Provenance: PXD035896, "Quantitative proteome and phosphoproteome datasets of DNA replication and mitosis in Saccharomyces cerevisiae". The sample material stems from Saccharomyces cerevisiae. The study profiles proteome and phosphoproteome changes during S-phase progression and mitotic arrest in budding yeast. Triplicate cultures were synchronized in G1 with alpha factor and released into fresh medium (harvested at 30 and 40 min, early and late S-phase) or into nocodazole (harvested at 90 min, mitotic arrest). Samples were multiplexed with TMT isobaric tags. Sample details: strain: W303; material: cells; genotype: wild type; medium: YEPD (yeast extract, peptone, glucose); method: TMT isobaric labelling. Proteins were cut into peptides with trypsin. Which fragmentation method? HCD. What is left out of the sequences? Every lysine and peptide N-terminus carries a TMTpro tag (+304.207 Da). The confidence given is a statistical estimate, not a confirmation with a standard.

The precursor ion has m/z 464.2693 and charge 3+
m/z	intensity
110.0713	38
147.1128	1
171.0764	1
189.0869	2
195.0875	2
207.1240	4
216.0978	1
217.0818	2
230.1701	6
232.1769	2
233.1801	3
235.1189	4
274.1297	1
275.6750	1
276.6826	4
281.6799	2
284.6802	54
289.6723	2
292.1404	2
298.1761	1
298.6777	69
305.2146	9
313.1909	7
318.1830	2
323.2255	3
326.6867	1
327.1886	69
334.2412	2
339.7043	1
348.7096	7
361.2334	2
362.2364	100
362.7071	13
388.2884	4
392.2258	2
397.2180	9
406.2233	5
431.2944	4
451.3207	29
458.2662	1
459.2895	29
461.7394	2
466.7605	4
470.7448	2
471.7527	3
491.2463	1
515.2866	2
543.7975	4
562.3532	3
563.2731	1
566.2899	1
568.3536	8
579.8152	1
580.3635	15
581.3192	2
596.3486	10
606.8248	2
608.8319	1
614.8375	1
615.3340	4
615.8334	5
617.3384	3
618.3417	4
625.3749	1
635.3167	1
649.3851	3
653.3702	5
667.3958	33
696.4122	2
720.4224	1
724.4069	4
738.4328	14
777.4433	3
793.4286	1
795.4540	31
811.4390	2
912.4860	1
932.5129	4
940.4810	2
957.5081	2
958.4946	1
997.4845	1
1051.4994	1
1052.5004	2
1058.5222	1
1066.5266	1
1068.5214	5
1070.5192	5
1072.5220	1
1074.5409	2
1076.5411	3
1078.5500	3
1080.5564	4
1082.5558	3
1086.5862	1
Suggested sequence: GPHGASEK (confidence 0.99)
Modifications: only the fixed ones; Calculated monoisotopic mass: 1389.7862 Da; Intensity explained: 76%; Bond coverage: 7 of 7; Measured neutral mass: 1389.786 Da; Order not fixed by the main ion series: none
Labelled peaks:
m/z 110.0713: imm(H)
m/z 189.0869: internal-SE-CO
m/z 195.0875: internal-HG
m/z 207.1240: internal-PH-CO
m/z 216.0978: internal-GAS
m/z 217.0818: internal-SE
m/z 235.1189: internal-PH
m/z 281.6799: y2-H2O^2
m/z 289.6723: b3-H2O^2
m/z 292.1404: internal-PHG
m/z 298.6777: b3^2
m/z 305.2146: tag ion
m/z 318.1830: b4-H2O^2
m/z 327.1886: b4^2
m/z 334.2412: a1
m/z 362.2364: b1
m/z 362.7071: b5^2
m/z 397.2180: b6-H2O^2
m/z 406.2233: b6^2
m/z 431.2944: a2
m/z 451.3207: y1
m/z 458.2662: p-H2O^3
m/z 459.2895: b2
m/z 461.7394: b7-H2O^2
m/z 466.7605: y6^2
m/z 470.7448: b7^2
m/z 515.2866: y7^2
m/z 562.3532: y2-H2O
m/z 568.3536: a3
m/z 580.3635: y2
m/z 596.3486: b3
m/z 625.3749: a4
m/z 649.3851: y3-H2O
m/z 653.3702: b4
m/z 667.3958: y3
m/z 696.4122: a5
m/z 720.4224: y4-H2O
m/z 724.4069: b5
m/z 738.4328: y4
m/z 777.4433: y5-H2O
m/z 793.4286: b6-H2O
m/z 795.4540: y5
m/z 811.4390: b6
m/z 912.4860: a7
m/z 932.5129: y6
m/z 940.4810: b7